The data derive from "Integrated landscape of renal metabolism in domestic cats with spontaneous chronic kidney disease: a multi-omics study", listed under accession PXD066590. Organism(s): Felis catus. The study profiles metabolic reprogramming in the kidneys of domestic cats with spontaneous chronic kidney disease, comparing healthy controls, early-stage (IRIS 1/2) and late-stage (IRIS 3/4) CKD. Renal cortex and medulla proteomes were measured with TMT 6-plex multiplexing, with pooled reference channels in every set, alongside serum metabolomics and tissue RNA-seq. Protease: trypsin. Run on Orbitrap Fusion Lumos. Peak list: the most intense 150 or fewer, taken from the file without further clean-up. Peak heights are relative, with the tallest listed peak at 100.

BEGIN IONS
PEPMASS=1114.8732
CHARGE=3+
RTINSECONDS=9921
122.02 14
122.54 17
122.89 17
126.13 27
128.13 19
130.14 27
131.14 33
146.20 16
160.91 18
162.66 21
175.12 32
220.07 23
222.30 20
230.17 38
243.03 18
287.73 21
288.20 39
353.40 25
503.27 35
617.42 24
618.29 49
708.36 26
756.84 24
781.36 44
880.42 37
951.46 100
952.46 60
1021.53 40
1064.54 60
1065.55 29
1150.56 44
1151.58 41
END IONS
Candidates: {"[TMT6plex]-TGDDYVAIGADEEELGSQIEEAIYQEIR": "90%"}
PTMs: a TMT 6/10/11-plex tag on the N-terminus | Calculated monoisotopic mass: 3341.5990 Da | Precursor error: -0.4 ppm | Matched intensity: 71% | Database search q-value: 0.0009 | Neutral mass: 3341.598 Da
Fragment assignments:
| m/z | ion |
|---|---|
| 126.13 | tag reporter |
| 128.13 | tag reporter |
| 130.14 | tag reporter |
| 131.14 | tag reporter |
| 175.12 | y1 |
| 230.17 | intact tag |
| 288.20 | y2 |
| 503.27 | b3 |
| 618.29 | b4 |
| 708.36 | y5 |
| 781.36 | b5 |
| 880.42 | b6 |
| 951.46 | b7 |
| 952.46 | b7 13C |
| 1021.53 | y8 |
| 1064.54 | b8 |
| 1065.55 | b8 13C |
| 1150.56 | y9 |